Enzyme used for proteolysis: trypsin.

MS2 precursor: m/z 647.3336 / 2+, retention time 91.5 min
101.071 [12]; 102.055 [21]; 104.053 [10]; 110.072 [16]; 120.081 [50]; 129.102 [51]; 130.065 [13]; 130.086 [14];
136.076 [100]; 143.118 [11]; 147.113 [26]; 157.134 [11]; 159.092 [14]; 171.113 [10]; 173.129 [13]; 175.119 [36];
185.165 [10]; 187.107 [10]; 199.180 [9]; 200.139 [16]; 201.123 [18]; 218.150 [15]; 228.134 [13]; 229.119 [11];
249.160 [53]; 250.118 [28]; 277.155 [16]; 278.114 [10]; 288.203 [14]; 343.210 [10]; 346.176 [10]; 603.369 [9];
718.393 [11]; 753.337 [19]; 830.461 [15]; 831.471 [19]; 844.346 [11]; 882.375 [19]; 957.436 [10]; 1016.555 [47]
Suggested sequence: NYGQLDIFPAR
Posterior probability: 99%
Formula: C59H88N16O17
Calculated mass: 1292.6513 Da
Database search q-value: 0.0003
Source protein: Mucin-1 (MUC1, P15941)
Protein positions: 1190-1200
Precursor neutral mass: 1292.653 Da
Order taken from the database: N1-Y2, G3-Q4, I7-F8, P9-A10
Assigned peaks:
101.071 [12] = immonium Q; 102.055 [21] = none; 104.053 [10] = none; 110.072 [16] = none; 120.081 [50] = immonium F; 129.102 [51] = none; 130.065 [13] = none; 130.086 [14] = none;
136.076 [100] = immonium Y; 143.118 [11] = none; 147.113 [26] = none; 157.134 [11] = none; 159.092 [14] = none; 171.113 [10] = none; 173.129 [13] = none; 175.119 [36] = y1;
185.165 [10] = none; 187.107 [10] = none; 199.180 [9] = none; 200.139 [16] = none; 201.123 [18] = none; 218.150 [15] = none; 228.134 [13] = none; 229.119 [11] = none;
249.160 [53] = none; 250.118 [28] = a2; 277.155 [16] = none; 278.114 [10] = b2; 288.203 [14] = none; 343.210 [10] = y3; 346.176 [10] = none; 603.369 [9] = y5;
718.393 [11] = y6; 753.337 [19] = none; 830.461 [15] = none; 831.471 [19] = y7; 844.346 [11] = none; 882.375 [19] = none; 957.436 [10] = none; 1016.555 [47] = y9